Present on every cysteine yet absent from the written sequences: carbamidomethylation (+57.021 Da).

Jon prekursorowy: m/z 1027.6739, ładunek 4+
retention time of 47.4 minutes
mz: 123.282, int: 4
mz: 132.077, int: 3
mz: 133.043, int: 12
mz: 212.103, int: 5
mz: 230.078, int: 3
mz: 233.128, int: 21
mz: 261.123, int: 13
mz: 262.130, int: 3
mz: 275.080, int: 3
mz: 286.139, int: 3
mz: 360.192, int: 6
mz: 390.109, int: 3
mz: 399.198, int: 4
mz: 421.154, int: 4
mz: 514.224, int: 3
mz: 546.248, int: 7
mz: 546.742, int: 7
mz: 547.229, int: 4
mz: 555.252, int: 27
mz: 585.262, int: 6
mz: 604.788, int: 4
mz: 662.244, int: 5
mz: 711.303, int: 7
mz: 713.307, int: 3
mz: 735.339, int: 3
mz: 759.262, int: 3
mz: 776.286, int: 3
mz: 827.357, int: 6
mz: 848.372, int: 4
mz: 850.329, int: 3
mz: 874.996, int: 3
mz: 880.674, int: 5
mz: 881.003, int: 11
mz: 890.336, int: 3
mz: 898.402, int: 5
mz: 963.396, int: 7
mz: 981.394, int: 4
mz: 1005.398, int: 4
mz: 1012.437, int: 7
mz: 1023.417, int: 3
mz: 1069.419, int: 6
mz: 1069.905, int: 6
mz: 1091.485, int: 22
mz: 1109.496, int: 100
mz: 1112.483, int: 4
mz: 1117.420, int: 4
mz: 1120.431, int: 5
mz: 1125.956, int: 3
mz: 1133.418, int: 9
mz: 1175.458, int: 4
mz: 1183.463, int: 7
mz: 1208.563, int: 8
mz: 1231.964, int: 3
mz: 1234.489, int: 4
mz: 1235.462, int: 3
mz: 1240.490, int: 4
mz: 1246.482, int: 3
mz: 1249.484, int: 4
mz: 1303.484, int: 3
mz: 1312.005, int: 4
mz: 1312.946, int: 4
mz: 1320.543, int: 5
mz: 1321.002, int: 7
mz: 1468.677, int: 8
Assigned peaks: 399.198 y3 +HDK; 514.224 y4 +D; 585.262 y5 +A; 827.357 y7 +NQ; 898.402 y8 +A; 1012.437 y9 +N; 1109.496 y10 +P; 555.252 y10 2+; 1208.563 y11 +V; 604.788 y11 2+; 1468.677 y13 +PY; 286.139 b3 +IGD; 662.244 b6 +TCD; 776.286 b7 +N; 890.336 b8 +N; 1133.418 b10 +QD; 1246.482 b11 +I; 1069.419 b19 2+; 1125.956 b20 2+ +L; 1183.463 b21 2+ +D; 1240.490 b22 2+ +N; 1091.485 y10-H2O; 546.248 y10-H2O 2+; 546.742 y10-NH3 2+; 759.262 b7-NH3; 1117.420 b20-NH3 2+; 1231.964 b22-NH3 2+; 1312.005 b23-NH3 2+; 1023.417 prec-NH3 4+; 212.103 int(PN); 230.078 int(DN); 233.128 int(PY-CO); 261.123 int(PY); 275.080 int(NC); 360.192 int(PYV); 390.109 int(CDN); 421.154 int(CPY); 133.043 imm. C(cam)
Interpretation: IGDTCDNNQDIDED[Dehydrated]GHQNNLDNCPYVPNANQADHDK
Chance of being right: 30%
Not ruled out: IGDTCDNNQDID[Dehydrated]EDGHQNNLDNCPYVPNANQADHDK, 30%; IGDTCDNNQDIDE[Dehydrated]DGHQNNLDNCPYVPNANQADHDK, 15%; IGDTCDNNQDIDEDGHQNNLD[Dehydrated]NCPYVPNANQADHDK, 10%
Too few site-determining ions to place the modification firmly.
Protein's organism: Homo sapiens

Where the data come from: The biological source of the sample is Homo sapiens. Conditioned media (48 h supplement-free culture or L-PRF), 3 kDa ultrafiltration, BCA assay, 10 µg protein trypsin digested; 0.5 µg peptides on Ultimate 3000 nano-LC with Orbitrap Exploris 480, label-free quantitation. Sample conditions: material: L-PRF conditioned medium; extract: conditioned medium, 3 kDa ultrafiltration. Proteins were digested with trypsin. Frag. method: HCD.